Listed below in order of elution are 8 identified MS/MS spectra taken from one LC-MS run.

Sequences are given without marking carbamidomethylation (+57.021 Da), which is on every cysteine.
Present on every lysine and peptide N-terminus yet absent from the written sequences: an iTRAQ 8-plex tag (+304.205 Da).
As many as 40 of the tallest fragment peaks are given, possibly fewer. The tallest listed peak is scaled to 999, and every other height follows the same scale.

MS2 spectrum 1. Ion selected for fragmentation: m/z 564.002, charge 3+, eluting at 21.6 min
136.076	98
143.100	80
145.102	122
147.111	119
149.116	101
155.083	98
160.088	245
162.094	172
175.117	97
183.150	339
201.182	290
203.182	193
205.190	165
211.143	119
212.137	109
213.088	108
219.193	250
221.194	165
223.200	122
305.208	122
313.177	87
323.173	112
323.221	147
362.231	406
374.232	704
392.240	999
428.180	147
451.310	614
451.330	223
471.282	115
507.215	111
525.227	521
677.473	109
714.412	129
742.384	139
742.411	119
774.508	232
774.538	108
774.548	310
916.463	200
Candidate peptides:
  SPPQSDPILK [0.99]
Mods: only the fixed ones | Order not fixed by the main ion series: P2-Q4, S5-D6
Labelled peaks:
  305.208 intact tag
  392.240 b1
  451.310 y1
  471.282 b2-H2O
  525.227 int PPQSD
  677.473 y3
  714.412 b4
  774.538 y4
  916.463 b6

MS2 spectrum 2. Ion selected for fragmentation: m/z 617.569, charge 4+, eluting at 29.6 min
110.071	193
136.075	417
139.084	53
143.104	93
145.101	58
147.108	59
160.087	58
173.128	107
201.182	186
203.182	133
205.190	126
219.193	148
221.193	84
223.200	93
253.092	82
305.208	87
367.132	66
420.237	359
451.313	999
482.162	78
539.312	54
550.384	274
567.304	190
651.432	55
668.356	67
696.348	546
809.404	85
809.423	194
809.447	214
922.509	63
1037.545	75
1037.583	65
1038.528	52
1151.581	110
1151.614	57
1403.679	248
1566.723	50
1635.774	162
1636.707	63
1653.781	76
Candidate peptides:
  DFEIIDNHDYSYTVK [0.99]
Mods: only the fixed ones | Order not fixed by the main ion series: H8-D9
Labelled peaks:
  110.071 imm. H
  136.075 imm. Y
  253.092 int HD
  367.132 int DNH
  420.237 b1
  451.313 y1
  482.162 int DNHD
  539.312 a2
  550.384 y2
  567.304 b2
  651.432 y3
  668.356 a3
  696.348 b3
  809.423 b4
  922.509 b5
  1037.545 b6
  1151.581 b7
  1403.679 b9
  1566.723 b10
  1635.774 b11-H2O
  1636.707 b11-NH3
  1653.781 b11

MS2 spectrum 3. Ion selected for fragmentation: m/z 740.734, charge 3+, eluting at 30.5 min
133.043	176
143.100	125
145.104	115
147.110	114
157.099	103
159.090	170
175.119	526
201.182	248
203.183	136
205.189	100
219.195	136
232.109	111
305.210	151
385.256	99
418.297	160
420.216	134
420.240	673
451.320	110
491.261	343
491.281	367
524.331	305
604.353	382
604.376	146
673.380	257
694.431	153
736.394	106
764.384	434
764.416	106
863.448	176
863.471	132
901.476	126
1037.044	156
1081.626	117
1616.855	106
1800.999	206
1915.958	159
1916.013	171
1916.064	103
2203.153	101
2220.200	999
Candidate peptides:
  DAICVFEQNQGLPLRR [0.90]
Mods: only the fixed ones | Order not fixed by the main ion series: F6-E7, Q8-R15
Labelled peaks:
  133.043 imm. C(cam)
  175.119 y1
  305.210 intact tag
  420.240 b1
  491.281 b2
  524.331 y4-NH3
  604.353 b3
  694.431 y6-NH3
  736.394 a4
  764.384 b4
  863.471 b5
  1081.626 y9
  1616.855 y13
  2220.200 parent

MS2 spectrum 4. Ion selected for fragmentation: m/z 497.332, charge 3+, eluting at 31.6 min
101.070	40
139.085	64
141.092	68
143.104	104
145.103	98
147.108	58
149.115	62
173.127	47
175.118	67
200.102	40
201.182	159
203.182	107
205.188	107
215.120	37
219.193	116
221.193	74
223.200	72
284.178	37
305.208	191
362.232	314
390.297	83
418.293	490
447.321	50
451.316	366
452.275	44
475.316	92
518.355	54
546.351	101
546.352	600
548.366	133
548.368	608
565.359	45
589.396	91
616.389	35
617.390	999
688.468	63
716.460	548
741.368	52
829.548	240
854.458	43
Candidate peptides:
  RSLLPAPK [0.90]
Mods: only the fixed ones | Order not fixed by the main ion series: R1-L3, P5-A6
Labelled peaks:
  451.316 y1
  548.368 y2
  716.460 y4
  829.548 y5

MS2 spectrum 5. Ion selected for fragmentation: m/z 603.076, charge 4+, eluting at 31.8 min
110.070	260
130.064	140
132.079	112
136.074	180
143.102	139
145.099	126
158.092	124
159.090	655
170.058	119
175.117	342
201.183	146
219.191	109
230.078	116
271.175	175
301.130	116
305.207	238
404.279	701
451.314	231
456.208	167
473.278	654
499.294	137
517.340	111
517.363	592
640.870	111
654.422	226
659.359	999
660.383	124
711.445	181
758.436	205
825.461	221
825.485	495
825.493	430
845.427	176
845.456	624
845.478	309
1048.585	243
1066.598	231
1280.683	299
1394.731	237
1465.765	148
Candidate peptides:
  VIHGNPSGVDNAVSVWGGALR [0.99]
Mods: only the fixed ones | Order not fixed by the main ion series: P6-G8, V9-D10, G17-L20
Labelled peaks:
  110.070 imm. H
  158.092 y1-NH3
  159.090 imm. W
  175.117 y1
  230.078 int DN
  271.175 y2-NH3
  301.130 int WGG
  404.279 b1
  456.208 int PSGVD
  473.278 y5
  517.363 b2
  654.422 b3
  659.359 y6
  711.445 b4
  758.436 y7
  825.485 b5
  845.456 y8
  1048.585 b8-H2O
  1066.598 b8
  1280.683 b10
  1394.731 b11
  1465.765 b12

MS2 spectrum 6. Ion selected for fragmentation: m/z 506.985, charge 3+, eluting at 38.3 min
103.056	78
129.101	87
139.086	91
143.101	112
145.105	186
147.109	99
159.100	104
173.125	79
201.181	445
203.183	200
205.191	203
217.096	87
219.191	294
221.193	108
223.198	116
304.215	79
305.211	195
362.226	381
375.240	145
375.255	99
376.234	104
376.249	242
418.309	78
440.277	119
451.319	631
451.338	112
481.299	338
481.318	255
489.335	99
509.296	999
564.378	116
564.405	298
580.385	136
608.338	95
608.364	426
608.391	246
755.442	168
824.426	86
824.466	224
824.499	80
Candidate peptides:
  GFVFSLIK [0.99]
Mods: only the fixed ones | Order not fixed by the main ion series: G1-F2, S5-L6
Labelled peaks:
  305.211 intact tag
  451.319 y1
  481.299 a2
  509.296 b2
  564.405 y2
  580.385 a3
  608.364 b3
  755.442 b4
  824.466 b5-H2O

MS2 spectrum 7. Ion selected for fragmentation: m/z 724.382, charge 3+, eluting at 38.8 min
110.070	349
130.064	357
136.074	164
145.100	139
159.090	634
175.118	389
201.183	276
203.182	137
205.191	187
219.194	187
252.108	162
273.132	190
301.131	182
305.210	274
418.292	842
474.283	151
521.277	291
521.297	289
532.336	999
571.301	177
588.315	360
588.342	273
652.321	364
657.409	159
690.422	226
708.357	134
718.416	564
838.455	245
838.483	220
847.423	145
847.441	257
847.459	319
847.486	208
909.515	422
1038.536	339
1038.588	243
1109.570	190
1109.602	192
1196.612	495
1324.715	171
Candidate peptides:
  INWEQSAEAIHNWIR [0.99]
Mods: only the fixed ones | Order not fixed by the main ion series: I10-H11, W13-I14
Labelled peaks:
  110.070 imm. H
  159.090 imm. W
  175.118 y1
  252.108 int HN
  305.210 intact tag
  418.292 b1
  474.283 y3
  532.336 b2
  571.301 y4-NH3
  588.315 y4
  690.422 a3
  708.357 y5-NH3
  718.416 b3
  838.455 y6
  847.459 b4
  909.515 y7
  1038.536 y8
  1109.570 y9
  1196.612 y10

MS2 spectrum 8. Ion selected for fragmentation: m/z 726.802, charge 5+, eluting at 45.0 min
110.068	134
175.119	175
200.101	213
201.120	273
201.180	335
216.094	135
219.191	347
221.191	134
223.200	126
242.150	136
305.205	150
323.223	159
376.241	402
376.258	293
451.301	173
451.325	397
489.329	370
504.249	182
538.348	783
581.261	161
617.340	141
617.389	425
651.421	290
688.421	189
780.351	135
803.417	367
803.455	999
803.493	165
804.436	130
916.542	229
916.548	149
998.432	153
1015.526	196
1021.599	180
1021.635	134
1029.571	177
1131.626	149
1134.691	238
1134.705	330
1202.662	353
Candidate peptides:
  ALQADISQAAQILSSDPSHMQQALGILSK [0.90]
Mods: only the fixed ones | Order not fixed by the main ion series: A1-L2, S7-Q8, A10-L27, S28-K29
Labelled peaks:
  242.150 int ALG
  489.329 b2
  538.348 y2
  617.389 b3
  688.421 b4
  803.455 b5
  916.542 b6
  1131.626 b8
  1202.662 b9

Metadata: organism=Felis catus. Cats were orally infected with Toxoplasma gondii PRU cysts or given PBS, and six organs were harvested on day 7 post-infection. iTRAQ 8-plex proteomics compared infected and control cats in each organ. Tissue lysed in urea/thiourea, trypsin digestion, 8-plex iTRAQ labelling, SCX into 20 fractions, nanoLC on C18, TripleTOF 5600 data-dependent acquisition. Conditions of this sample: time: 7 days post-infection. Digestion enzyme: trypsin. Data acquired on TripleTOF 5600.